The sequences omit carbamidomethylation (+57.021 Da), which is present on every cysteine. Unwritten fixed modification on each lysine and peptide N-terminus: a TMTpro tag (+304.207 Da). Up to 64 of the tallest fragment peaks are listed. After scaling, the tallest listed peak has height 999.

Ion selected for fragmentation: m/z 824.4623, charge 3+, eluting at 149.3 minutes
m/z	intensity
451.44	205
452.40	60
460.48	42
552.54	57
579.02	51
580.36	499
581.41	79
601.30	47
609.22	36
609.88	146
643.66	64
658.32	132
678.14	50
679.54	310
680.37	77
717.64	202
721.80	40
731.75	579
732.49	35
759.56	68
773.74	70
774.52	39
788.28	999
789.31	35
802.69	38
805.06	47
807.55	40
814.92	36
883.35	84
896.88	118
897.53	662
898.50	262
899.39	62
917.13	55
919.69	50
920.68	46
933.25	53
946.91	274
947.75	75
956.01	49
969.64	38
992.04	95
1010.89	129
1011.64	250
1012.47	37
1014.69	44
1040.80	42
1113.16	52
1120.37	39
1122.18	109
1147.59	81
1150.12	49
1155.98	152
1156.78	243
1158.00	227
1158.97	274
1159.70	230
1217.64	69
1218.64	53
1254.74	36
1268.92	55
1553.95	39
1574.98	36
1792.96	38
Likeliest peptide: LSREEPSNPFLAFVEK, probability 99%
Modified residues: only the fixed ones
Theoretical neutral mass: 2470.3717 Da
Precursor mass error: -2.7 ppm
Matched intensity: 58%
Protein match: Lysine-specific demethylase 3B (KDM3B, Q7LBC6)
Residues: 628-643
Taxon: Homo sapiens
Neutral mass: 2470.365 Da
Stretches of unproven order: L1-E5, P6-S7, A12-F13
Matched peaks: {"451.44": "y1", "452.40": "y1 isotope", "460.48": "b5^2", "552.54": "b7^2", "580.36": "y2", "581.41": "y2 isotope", "643.66": "b3-H2O", "658.32": "b9^2", "679.54": "y3", "680.37": "y3 isotope", "731.75": "b10^2", "788.28": "b11^2", "896.88": "b13^2 or y13-H2O^2", "897.53": "y5", "898.50": "y5 isotope", "919.69": "b5", "946.91": "b14^2", "1010.89": "y6 or b15^2", "1217.64": "b8", "1218.64": "b8 isotope", "1254.74": "y8", "1574.98": "b11", "1792.96": "b13"}

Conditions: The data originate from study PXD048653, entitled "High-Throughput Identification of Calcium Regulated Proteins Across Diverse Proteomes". The sample was sourced from Homo sapiens. The sample was digested using trypsin. These are CID spectra acquired on Orbitrap Eclipse. Fragment tolerance: 0.5 m/z.